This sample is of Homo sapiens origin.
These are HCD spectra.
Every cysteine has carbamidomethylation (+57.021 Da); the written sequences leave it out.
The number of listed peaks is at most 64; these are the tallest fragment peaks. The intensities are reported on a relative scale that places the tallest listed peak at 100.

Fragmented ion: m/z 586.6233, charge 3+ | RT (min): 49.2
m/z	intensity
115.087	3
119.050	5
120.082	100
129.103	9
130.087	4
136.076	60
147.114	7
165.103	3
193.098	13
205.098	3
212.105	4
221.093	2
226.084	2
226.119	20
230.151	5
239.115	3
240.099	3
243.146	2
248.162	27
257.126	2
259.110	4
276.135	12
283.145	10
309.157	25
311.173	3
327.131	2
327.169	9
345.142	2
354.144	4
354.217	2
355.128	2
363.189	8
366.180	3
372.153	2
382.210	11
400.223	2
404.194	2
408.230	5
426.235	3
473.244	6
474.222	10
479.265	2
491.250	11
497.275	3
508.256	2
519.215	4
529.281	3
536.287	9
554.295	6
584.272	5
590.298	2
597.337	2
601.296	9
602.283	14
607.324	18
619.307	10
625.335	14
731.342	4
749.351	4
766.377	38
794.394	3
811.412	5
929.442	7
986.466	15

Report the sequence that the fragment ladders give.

The precursor has m/z 586.6233 and charge 3+, which gives a neutral mass of 1756.848 Da.

y-ion ladder, read starting at the C-terminus, from H2O plus a proton (19.018):
y1 147.114: +128.096 = K
y2 248.162: +101.048 = T
y3 363.189: +115.027 = D
y4 491.250: +128.061 = Q
y5 619.307: +128.057 = Q
y6 766.377: +147.070 = F
y7 929.442: +163.065 = Y
y8 986.466: +57.024 = G
Intact peptide (MH+) less the final y ion: 771.39 = a stretch that the mass alone does not identify

b ions: N-terminus first, starting mass one proton (1.007):
b2 226.119: +225.112 = possibly P + Q
b3 327.169: +101.050 = T
b4 426.235: +99.066 = V
b5 497.275: +71.040 = A
b6 554.295: +57.020 = G
b7 625.335: +71.040 = A

Between the cleavages of b 625.335 and y 986.466, by the precursor mass: 147.06 = F

That gives {225.112}TVAGAFGYFQQDTK; these steps do not settle the rest.

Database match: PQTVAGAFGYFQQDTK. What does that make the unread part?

The gap of 225.112 is PQ, calculated 225.111.
Its calculated mass is 1756.842 Da, and the precursor gives 1756.848.

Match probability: 99%
Ion assignments:
120.082: immonium F
129.103: y1-H2O
130.087: y1-NH3
136.076: immonium Y
147.114: y1
193.098: internal GY-CO
205.098: internal FG
221.093: internal GY
226.119: b2
230.151: y2-H2O
248.162: y2
257.126: internal QQ
276.135: internal FQ
309.157: b3-H2O
327.131: internal QDT-H2O
327.169: b3
345.142: internal QDT
363.189: y3
372.153: internal QQD
400.223: internal QTVA
404.194: internal FQQ
408.230: b4-H2O
426.235: b4
474.222: y4-NH3
479.265: b5-H2O
491.250: y4
497.275: b5
536.287: b6-H2O
554.295: b6
597.337: a7
601.296: y5-H2O
602.283: y5-NH3
607.324: b7-H2O
619.307: y5
625.335: b7
749.351: y6-NH3
766.377: y6
811.412: b9-H2O
929.442: y7
986.466: y8